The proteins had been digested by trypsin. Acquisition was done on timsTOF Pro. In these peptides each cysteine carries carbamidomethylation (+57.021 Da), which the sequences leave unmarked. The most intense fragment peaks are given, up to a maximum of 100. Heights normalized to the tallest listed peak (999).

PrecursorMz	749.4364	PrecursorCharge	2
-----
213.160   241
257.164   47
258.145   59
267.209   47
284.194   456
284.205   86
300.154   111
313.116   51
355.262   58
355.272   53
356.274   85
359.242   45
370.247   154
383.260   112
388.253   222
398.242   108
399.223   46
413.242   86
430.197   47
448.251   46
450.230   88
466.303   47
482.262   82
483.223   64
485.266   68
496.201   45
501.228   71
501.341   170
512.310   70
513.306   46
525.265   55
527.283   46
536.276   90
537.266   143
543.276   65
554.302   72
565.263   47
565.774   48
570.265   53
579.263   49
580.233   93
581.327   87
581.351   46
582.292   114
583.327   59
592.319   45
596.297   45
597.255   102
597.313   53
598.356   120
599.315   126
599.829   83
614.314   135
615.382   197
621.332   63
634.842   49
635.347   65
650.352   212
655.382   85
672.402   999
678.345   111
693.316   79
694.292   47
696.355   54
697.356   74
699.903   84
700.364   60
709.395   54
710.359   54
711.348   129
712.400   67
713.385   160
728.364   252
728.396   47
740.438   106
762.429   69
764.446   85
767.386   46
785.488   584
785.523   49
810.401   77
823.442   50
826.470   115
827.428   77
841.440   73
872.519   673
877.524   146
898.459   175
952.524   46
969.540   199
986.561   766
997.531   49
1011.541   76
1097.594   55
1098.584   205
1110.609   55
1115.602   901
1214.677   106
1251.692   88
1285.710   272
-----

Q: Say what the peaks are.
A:
  672.402 y6
  1115.602 y10
  986.561 y9
  872.519 y8
  785.488 y7
  284.194 b3
  1285.710 y12
  213.160 b2
  388.253 y3
  1098.584 y10-NH3
  969.540 y9-NH3
  615.382 y5
  501.341 y4
  713.385 b7
  370.247 y3-H2O
  598.356 y5-NH3
  826.470 b8
  383.260 b4
  300.154 AVE internal
  398.242 LGNL internal
  740.438 parent-H2O^2
  1214.677 y11
  413.242 LAVE internal
  655.382 y6-NH3
  699.903 y13^2
  512.310 b5
  485.266 y9-NH3^2
  635.347 y12-NH3^2+i
  258.145 y2-NH3
  1097.594 y10-H2O
  1110.609 b11
  696.355 b7-NH3
  355.272 a4
  997.531 b10
  634.842 y12-NH3^2

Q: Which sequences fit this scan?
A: VLAVENSLGNLIQK, probability 0.99

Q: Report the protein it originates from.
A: Uncharacterized protein C21C3.14c (SPBC21C3.14c, Q9P7L0), residues 371 to 384.